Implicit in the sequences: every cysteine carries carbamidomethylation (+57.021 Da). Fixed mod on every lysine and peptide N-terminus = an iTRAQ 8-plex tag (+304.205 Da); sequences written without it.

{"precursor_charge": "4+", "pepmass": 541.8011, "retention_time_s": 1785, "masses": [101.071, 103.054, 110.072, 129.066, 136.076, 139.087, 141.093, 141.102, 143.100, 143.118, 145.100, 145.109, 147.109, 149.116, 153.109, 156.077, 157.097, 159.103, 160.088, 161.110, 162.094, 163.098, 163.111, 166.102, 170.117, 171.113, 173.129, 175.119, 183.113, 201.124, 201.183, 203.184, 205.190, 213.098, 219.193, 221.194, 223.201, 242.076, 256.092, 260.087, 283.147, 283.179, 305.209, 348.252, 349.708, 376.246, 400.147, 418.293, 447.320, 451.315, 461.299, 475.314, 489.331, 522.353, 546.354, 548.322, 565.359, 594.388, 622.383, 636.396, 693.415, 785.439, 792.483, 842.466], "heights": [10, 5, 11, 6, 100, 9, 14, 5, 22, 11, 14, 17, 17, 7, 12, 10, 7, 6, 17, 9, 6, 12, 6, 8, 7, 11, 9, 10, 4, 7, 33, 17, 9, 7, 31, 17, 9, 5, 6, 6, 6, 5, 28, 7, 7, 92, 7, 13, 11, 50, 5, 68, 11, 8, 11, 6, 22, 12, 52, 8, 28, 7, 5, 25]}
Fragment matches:
| m/z | ion |
|---|---|
| 451.315 | y1 +K |
| 565.359 | y2 +N |
| 283.179 | y2++ |
| 636.396 | y3 +A |
| 693.415 | y4 +G |
| 792.483 | y5 +V |
| 376.246 | b1 +A |
| 475.314 | b2 +V |
| 622.383 | b3 +F |
| 785.439 | b4 +Y |
| 842.466 | b5 +G |
| 348.252 | a1 |
| 447.320 | a2 |
| 594.388 | a3 |
| 101.071 | int GA-CO |
| 129.066 | int GA |
| 143.118 | int GL-CO |
| 157.097 | int VG |
| 171.113 | int GL |
| 173.129 | int TV-CO |
| 183.113 | int TV-H2O |
| 201.124 | int TV |
| 242.076 | int GSD-H2O |
| 260.087 | int GSD |
| 136.076 | Imm-Y |
| 305.209 | intact tag |
Leading candidate: AVFYGLGSDGTVGANK, 0.99
Theoretical neutral mass: 2163.1785 Da
Bonds covered: 10 of 15
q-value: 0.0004
Source protein: Pyruvate-flavodoxin oxidoreductase (MAE_38140, B0JPR2)
Location: 422-437
Species: Microcystis aeruginosa
Order not shown by the fragments: L6-T11

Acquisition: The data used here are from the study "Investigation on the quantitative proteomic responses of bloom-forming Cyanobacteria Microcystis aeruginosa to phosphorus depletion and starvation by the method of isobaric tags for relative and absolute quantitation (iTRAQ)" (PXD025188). The origin of the sample is Microcystis aeruginosa. Conditions of this sample: strain: FACHB-905; material: cells; medium: BG-11 with varied phosphorus; time: 7 days; mixed conditions: phosphorus 5.4 mg/L (2 replicates), 0.054 mg/L (3 replicates), 0 mg/L (3 replicates); fraction: SCX fraction 5. Digested with trypsin. For these measurements the instrument was Q Exactive HF and fragmentation was done by HCD.